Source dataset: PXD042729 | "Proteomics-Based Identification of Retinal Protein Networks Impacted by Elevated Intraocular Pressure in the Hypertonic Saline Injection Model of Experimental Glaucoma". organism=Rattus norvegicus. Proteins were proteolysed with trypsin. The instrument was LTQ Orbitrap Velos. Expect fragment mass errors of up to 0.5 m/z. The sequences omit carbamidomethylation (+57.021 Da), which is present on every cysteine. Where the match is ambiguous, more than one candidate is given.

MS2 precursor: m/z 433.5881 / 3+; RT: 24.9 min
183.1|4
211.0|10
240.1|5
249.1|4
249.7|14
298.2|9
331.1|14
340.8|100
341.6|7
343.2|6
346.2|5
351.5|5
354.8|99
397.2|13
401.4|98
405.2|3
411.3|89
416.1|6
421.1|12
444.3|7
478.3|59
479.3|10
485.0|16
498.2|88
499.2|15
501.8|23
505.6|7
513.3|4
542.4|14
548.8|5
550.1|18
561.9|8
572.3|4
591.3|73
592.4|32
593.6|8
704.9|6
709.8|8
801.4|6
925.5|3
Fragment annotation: 331.1 (y3) | 478.3 (y4) | 591.3 (y5) | 801.4 (y7) | 401.4 (y7^2+) | 498.2 (b4) | 249.7 (b4^2+) | 298.2 (b5^2+) | 354.8 (b6^2+) | 411.3 (b7^2+) | 485.0 (b8^2+) | 513.3 (b9^2+) | 343.2 (b3-18) | 479.3 (y4 M+1) | 499.2 (b4 M+1) | 592.4 (y5 M+1)
Putative peptide: GRFHPLLFGVR, probability 0.99
Formula: C62H95N19O12; Explained intensity: 69%; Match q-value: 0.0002; Protein match: Retbindin (Predicted), isoform CRA_a (Rtbdn, A6IY57); Residues: 124-134; Species: Rattus norvegicus; Measured neutral mass: 1297.742 Da; Order not fixed by the main ion series: G1-H4, V10-R11